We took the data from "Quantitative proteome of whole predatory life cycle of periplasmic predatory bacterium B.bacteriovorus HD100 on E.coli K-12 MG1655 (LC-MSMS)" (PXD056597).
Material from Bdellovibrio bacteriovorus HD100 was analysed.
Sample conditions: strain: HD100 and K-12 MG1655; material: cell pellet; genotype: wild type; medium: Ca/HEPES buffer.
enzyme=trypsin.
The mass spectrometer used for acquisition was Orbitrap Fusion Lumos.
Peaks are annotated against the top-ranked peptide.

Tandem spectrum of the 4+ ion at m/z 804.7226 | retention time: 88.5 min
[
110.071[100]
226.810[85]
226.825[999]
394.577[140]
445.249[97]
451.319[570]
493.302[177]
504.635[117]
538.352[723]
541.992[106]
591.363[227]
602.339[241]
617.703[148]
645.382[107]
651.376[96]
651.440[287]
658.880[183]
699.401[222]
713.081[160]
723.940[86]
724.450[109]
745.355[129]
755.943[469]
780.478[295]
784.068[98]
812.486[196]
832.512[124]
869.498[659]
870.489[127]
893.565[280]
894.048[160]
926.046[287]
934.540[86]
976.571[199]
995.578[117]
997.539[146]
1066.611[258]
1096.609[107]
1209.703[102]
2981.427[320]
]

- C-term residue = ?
  That is lysine (K).

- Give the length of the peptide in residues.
  21 residues in total.

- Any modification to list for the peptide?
  Yes, this peptide carries a TMTpro tag on the N-terminus, a TMTpro tag on K2, oxidation on M3 and a TMTpro tag on K21.

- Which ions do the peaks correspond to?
  538.352: y2; 869.498: b10(2+); 451.319: y1; 755.943: b8(2+); 780.478: y4; 651.440: y3; 926.046: b11(2+); 893.565: y5; 591.363: b5(2+); 699.401: b7(2+); 976.571: b12(2+); 812.486: b9(2+); 493.302: b3(2+); 1209.703: b17-H2O(2+)

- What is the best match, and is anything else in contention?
  (+304.21)-TK(+304.21)M(+15.99)PVSELLNLTQGSVIELSK(+304.21) (0.99)
Further peaks fit a co-eluting peptide: (+304.21)-EVVSLYAHLVQPVLDAQAR/3 at m/z 804.79, with 445.249: y4; 832.512: b5; 995.578: b6; 997.539: y9; 1066.611: b7; 1096.609: y10